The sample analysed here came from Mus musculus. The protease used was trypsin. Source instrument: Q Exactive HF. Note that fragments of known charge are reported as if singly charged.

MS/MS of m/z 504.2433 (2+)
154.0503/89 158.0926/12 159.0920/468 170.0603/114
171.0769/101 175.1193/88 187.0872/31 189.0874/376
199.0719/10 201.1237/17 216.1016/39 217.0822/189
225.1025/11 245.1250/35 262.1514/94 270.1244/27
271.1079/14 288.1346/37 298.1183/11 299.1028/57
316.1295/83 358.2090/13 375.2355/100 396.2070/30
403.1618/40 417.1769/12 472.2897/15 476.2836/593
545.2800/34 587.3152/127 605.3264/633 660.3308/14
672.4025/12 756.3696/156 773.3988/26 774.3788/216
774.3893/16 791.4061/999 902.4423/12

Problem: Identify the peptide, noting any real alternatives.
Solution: SEWETLSR - very strong, 99%

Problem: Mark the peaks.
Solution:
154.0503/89[?] 158.0926/12[y1-NH3] 159.0920/468[immonium W] 170.0603/114[?]
171.0769/101[?] 175.1193/88[y1] 187.0872/31[?] 189.0874/376[a2]
199.0719/10[b2-H2O] 201.1237/17[LS internal] 216.1016/39[?] 217.0822/189[b2]
225.1025/11[?] 245.1250/35[y2-NH3] 262.1514/94[y2] 270.1244/27[?]
271.1079/14[?] 288.1346/37[EW-CO internal] 298.1183/11[EW-H2O internal] 299.1028/57[?]
316.1295/83[EW internal] 358.2090/13[y3-NH3] 375.2355/100[y3] 396.2070/30[y6^2]
403.1618/40[b3] 417.1769/12[WET internal] 472.2897/15[?] 476.2836/593[y4]
545.2800/34[?] 587.3152/127[y5-H2O] 605.3264/633[y5] 660.3308/14[?]
672.4025/12[?] 756.3696/156[?] 773.3988/26[y6-H2O] 774.3788/216[y6-NH3]
774.3893/16[?] 791.4061/999[y6] 902.4423/12[y7-H2O]

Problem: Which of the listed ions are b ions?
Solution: b2 and b3.

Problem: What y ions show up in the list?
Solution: y1, y2, y3, y4, y5 and y6.

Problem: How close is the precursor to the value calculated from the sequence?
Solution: m/z (calc) = 504.2433; error = +0.1 ppm.